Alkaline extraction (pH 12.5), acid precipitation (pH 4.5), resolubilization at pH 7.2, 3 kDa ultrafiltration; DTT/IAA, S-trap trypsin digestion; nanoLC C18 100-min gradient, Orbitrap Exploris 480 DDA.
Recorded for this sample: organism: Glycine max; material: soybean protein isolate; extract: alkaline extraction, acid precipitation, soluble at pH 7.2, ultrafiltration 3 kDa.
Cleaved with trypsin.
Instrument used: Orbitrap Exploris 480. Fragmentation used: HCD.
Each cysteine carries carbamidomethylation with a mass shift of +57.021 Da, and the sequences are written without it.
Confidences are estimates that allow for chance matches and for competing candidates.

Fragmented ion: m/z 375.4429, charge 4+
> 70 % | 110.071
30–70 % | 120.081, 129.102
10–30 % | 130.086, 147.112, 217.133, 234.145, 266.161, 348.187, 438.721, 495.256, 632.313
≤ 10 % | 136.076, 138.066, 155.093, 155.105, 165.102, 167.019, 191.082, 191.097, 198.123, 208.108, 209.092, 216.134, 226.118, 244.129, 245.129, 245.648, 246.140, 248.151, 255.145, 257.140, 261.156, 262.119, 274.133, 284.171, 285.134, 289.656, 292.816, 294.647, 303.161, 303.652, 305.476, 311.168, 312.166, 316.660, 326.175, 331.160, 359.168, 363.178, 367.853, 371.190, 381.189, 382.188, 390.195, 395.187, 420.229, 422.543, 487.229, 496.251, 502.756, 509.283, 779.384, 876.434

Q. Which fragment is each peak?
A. y1 (147.112), y2 (234.145), y3 (348.187), y4 (495.256), y5 (632.313), y5^2 (316.660), y6 (779.384), y6^2 (390.195), y7 (876.434), y7^2 (438.721), y7^3 (292.816), b2 (266.161), b3 (381.189), b3^2 (191.097), b4 (509.283), b4^2 (255.145), b5^2 (312.166), b8^2 (502.756), b10^3 (422.543), y1-18 (129.102), y1-17 (130.086), y2-18 (216.134), y3-17 (331.160), y8-17^2 (487.229), b2-18 (248.151), b3-18 (363.178), b4-18^2 (246.140), b5-18^2 (303.161), b5-17^2 (303.652), prec-17^4 (371.190), internal-PF-28 (217.133), internal-KN[+0.9840] (244.129), internal-PF (245.129), internal-FH-28 (257.140), internal-FN (262.119), internal-FH (285.134), internal-PFH (382.188), Imm-H (110.071), Imm-F (120.081)

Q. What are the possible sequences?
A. HKN[+0.9840]KNPFHFNSK - near certain

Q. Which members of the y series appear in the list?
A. y1, y2, y3, y4, y5, y6 and y7.

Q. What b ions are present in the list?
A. b2, b3, b4, b5, b8 and b10.

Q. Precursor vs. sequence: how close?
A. Since the calculated m/z is 375.4442, the error works out to -3.5 ppm.